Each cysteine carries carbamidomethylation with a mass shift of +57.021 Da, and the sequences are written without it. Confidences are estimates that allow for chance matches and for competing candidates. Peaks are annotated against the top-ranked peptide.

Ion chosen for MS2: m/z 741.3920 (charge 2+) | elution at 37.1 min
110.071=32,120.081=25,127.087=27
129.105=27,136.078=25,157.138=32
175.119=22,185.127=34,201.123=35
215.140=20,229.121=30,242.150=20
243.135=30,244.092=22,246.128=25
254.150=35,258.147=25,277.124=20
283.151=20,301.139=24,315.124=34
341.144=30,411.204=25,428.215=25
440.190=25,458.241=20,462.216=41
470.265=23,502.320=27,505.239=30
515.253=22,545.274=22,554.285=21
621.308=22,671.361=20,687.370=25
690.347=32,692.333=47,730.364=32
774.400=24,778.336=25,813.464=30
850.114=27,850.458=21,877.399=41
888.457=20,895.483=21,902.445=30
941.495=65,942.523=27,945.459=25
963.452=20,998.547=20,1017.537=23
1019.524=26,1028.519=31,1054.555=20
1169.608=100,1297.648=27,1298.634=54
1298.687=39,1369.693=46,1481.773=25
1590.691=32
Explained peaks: 502.320 [y(4)]; 941.495 [y(7)]; 1169.608 [y(9)]; 1297.648 [y(11)]; 185.127 [b(2)]; 242.150 [b(3)]; 428.215 [b(5)]; 258.147 [y(2)-18]; 120.081 [Imm-F]; 136.078 [Imm-Y]
Ranking:
1. IAGADIEFYLLEK - fairly confident, 90%
Modifications: none
Molecular formula: C70H108N14O21
Theoretical neutral mass: 1480.7813 Da
Bond coverage: 6 of 12
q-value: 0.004
Neutral mass: 1480.769 Da

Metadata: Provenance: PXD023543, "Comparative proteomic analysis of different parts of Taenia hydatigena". The sample was prepared from Taenia hydatigena. Peptides were produced with trypsin as the protease. Source instrument: TripleTOF 5600.